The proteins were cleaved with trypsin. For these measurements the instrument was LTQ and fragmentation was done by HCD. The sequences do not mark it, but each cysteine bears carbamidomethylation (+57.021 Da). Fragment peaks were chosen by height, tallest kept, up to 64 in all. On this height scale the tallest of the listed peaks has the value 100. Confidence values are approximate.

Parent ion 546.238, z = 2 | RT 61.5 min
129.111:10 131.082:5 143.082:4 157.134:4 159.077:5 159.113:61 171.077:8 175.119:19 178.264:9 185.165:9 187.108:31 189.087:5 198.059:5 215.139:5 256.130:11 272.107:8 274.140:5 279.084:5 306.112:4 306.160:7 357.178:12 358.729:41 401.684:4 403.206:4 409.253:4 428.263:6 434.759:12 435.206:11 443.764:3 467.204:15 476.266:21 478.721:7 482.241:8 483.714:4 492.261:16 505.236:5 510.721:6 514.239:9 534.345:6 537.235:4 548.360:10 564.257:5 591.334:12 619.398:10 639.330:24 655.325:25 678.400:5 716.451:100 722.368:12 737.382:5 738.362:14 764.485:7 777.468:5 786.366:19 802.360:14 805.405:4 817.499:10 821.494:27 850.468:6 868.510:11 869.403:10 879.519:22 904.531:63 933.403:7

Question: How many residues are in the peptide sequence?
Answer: 9 residues.

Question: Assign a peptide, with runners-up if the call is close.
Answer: ASM(ox)M(ox)YGLMR
ID confidence: very likely
Alternatives: ASMM(ox)YGLM(ox)R (long shot)

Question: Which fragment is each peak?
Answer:
639.33 → y5
476.27 → y4
786.37 → y6
175.12 → y1
467.20 → y7^2
722.37 → y6-CH4SO
435.21 → y7-CH4SO^2
869.40 → y7-CH4SO
514.24 → p-CH4SO^2
478.72 → y8-CH4SO^2
306.16 → y2
933.40 → y7
510.72 → y8^2
159.08 → b2
131.08 → a2
537.24 → p-H2O^2
306.11 → b3

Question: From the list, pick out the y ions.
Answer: y1, y2, y4, y5, y6, y7 and y8.

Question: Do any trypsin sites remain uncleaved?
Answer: Zero missed sites.